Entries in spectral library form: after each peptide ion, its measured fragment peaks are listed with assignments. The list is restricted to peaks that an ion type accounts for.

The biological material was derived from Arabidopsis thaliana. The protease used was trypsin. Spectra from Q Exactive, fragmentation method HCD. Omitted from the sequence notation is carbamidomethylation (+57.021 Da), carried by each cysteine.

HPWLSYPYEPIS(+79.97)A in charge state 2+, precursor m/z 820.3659
[467.190,100] [y4], [1173.537,80] [b9], [369.213,58] [y4-H3PO4], [1155.525,37] [b9-H2O]
[784.380,22] [b6], [766.369,17] [b6-H2O], [183.149,16] [internal PI-CO], [235.119,16] [b2]
[159.077,16] [y2-H3PO4], [771.377,11] [prec-H3PO4++], [1044.492,11] [b8], [257.054,10] [y2]
[856.346,10] [y7], [211.145,9] [internal PI], [201.124,8] [internal LS], [378.144,8] [internal PIS(+79.97)]
[272.161,7] [y3-H3PO4], [403.188,7] [b3-H2O], [596.233,6] [y5], [1383.679,6] [b11]
Posterior probability: 99%